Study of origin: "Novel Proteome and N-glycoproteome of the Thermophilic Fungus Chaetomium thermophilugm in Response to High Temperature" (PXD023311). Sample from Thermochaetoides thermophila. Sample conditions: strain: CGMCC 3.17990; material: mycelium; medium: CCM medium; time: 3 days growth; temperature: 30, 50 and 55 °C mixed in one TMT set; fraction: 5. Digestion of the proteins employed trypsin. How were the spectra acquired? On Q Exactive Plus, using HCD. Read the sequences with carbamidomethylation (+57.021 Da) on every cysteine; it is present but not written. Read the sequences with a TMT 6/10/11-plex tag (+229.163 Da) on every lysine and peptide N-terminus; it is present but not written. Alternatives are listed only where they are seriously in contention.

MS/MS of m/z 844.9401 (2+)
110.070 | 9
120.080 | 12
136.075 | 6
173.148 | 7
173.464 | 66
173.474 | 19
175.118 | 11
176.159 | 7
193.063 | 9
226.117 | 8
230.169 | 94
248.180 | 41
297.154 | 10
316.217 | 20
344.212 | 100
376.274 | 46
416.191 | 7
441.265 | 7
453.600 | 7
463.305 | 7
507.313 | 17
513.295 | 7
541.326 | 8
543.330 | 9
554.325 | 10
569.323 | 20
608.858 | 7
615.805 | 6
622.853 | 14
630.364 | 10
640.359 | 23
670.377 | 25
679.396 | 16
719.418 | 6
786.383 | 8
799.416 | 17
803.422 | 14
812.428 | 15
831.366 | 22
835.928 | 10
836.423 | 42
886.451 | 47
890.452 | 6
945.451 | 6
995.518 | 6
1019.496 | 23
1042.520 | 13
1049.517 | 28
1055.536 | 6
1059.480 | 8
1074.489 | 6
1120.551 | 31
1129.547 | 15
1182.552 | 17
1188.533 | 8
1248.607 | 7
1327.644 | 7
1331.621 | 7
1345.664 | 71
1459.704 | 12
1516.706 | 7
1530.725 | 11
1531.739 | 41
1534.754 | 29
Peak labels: y1 +K at 376.27; y2 +M at 507.31; y3 +Y at 670.38; y4 +E at 799.42; y5 +S at 886.45; y6 +Y at 1049.52; y7 +A at 1120.55; y8 +Q at 1248.61; y9 +P at 1345.66; b1 +N at 344.21; b2 +P at 441.27; b3 +Q at 569.32; b4 +A at 640.36; b5 +Y at 803.42; b6 +S at 890.45; b7 +E at 1019.50; b8 +Y at 1182.55; y8-H2O++ at 615.81; y9-H2O at 1327.64; a1 at 316.22; a3 at 541.33; p-H2O++ at 835.93; p-NH3++ at 836.42; PQ internal at 226.12; PQA internal at 297.15; immonium Y at 136.08; whole tag at 230.17
First choice: NPQAYSEYMK
Confidence: 99%
Molecular formula: C70[13C]8H119N15[15N]2O22S; Matched intensity: 59%; Bonds covered: 9 of 9; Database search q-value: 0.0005; Protein: Nudix hydrolase domain-containing protein (CTHT_0033940, G0S626); Taxon: Chaetomium thermophilum; Observed mass: 1687.866 Da